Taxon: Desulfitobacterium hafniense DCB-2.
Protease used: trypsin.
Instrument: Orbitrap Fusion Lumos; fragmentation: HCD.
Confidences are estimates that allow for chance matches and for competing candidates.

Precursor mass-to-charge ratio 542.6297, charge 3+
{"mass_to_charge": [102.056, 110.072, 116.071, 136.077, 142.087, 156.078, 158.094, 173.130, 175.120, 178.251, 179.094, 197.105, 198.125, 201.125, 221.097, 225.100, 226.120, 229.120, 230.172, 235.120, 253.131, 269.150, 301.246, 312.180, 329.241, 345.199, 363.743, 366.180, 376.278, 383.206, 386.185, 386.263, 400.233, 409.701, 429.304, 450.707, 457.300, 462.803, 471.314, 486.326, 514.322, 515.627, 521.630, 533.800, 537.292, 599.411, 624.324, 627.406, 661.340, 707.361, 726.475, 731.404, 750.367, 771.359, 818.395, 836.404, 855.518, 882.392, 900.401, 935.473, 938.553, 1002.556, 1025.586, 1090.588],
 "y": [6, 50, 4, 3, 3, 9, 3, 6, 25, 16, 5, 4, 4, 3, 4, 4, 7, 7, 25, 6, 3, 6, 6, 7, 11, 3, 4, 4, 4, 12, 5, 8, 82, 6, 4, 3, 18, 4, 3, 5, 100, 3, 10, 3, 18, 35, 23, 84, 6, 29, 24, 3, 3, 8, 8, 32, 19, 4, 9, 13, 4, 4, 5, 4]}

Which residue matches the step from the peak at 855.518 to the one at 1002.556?
The gap amounts to 147.038; the matching residue is methionine (M) with oxidation at residue mass 147.035.

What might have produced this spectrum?
[TMT6plex]-VGAGIVEM[Oxidation]SHPQR
Estimated probability: 0.99

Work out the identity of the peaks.
175.120 y1; 400.233 y3; 537.292 y4; 269.150 y4++; 624.324 y5; 771.359 y6; 386.185 y6++; 900.401 y7; 450.707 y7++; 329.241 b1; 386.263 b2; 457.300 b3; 514.322 b4; 627.406 b5; 726.475 b6; 855.518 b7; 1002.556 b8; 158.094 y1-NH3; 383.206 y3-NH3; 707.361 y6-CH4SO; 836.404 y7-CH4SO; 882.392 y7-H2O; 935.473 y8-CH4SO; 938.553 b8-CH4SO; 1025.586 b9-CH4SO; 301.246 a1; 429.304 a3; 486.326 a4; 599.411 a5; 197.105 internal SH-CO; 198.125 internal PQ-CO; 201.125 internal VE-CO; 225.100 internal SH; 226.120 internal PQ; 229.120 internal VE; 235.120 internal HP; 102.056 Imm-E; 110.072 Imm-H; 230.172 tag ion

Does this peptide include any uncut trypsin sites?
No missed sites.

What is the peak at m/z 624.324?
Peak m/z 624.324 -> y5: the last 5 residues (SHPQR), charge 1+.

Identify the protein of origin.
Chorismate binding-like protein (Dhaf_3962, B8FSV9), residues 431 to 443.